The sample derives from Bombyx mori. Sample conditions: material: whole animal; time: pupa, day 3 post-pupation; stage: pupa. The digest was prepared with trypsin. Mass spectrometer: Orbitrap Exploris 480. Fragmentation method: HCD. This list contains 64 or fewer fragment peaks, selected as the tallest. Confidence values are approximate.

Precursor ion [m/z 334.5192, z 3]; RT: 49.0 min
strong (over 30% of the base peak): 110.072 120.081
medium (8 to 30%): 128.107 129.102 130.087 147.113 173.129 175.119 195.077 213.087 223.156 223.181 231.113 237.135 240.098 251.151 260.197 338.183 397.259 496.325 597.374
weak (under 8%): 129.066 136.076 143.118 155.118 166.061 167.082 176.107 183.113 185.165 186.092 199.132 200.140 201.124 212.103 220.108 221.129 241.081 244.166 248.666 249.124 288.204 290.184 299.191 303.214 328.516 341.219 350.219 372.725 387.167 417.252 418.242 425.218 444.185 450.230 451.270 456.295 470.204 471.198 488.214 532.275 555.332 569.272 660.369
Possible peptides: {"QEFTVHIK": "99%"}
Elemental formula: C46H72N12O13
Monoisotopic mass: 1000.5342 Da
Precursor mass error: +1.6 ppm
Intensity explained: 73%
Backbone bonds with an ion: 6 of 7
Measured neutral mass: 1000.536 Da
Order not shown by the fragments: Q1-E2
Fragment matches:
110.072	Imm-H
120.081	Imm-F
129.102	y1-18
130.087	y1-17
147.113	y1
173.129	internal TV-28
183.113	internal TV-18
199.132	y3(2+)
201.124	internal TV
221.129	internal FT-28
223.156	internal HI-28
231.113	internal FT-18
237.135	internal VH
240.098	b2-18
241.081	b2-17
248.666	y4(2+)
249.124	internal FT
251.151	internal HI
260.197	y2
290.184	y5-18(2+)
299.191	y5(2+)
328.516	precursor-18(3+)
338.183	internal TVH
350.219	internal VHI
372.725	y6(2+)
387.167	b3-18
397.259	y3
451.270	internal TVHI
488.214	b4-18
496.325	y4
597.374	y5